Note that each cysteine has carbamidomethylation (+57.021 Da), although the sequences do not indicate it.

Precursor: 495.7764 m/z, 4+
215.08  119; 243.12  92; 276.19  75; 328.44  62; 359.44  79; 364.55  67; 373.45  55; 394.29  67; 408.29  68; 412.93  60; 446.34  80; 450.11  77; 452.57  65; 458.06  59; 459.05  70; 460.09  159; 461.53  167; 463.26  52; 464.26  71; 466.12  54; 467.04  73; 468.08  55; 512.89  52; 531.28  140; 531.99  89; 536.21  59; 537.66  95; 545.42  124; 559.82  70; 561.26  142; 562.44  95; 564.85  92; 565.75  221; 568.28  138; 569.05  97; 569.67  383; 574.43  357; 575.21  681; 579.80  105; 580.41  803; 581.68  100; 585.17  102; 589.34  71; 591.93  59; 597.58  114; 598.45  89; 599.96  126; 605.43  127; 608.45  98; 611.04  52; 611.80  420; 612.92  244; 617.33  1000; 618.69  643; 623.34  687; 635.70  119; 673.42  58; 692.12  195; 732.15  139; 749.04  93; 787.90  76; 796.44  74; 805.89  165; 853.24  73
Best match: LEKLNFSSLKMKDAVKE
Assignment confidence: 0.99
Alternatives: none close
Mods: none
Precursor error: +0.2 ppm
Intensity explained: 35%
Bond coverage: 12 of 16
Species: Schizosaccharomyces pombe
Observed mass: 1979.076 Da
Stretches of unproven order: L9-K12, A14-V15
Annotation: 215.08 -> a2 | 243.12 -> b2 | 276.19 -> y2 | 446.34 -> y4 | 531.28 -> y9^2+ | 561.26 -> y5 | 575.21 -> y10^2+ | 611.80 -> b16^3+ | 618.69 -> y11^2+ | 623.34 -> y16^3+ | 692.12 -> y12^2+ | 749.04 -> y13^2+ | 805.89 -> y14^2+ | 853.24 -> b15^2+

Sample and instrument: Sample source (organism): Schizosaccharomyces pombe OY26. Sample details: strain: oy26; material: whole cell lysate; extract: in-gel digest with GluC. The digest was prepared with Glu-C. How were the spectra acquired? On LTQ Orbitrap Elite, using CID. MS2 resolution: low (0.5 m/z tolerance).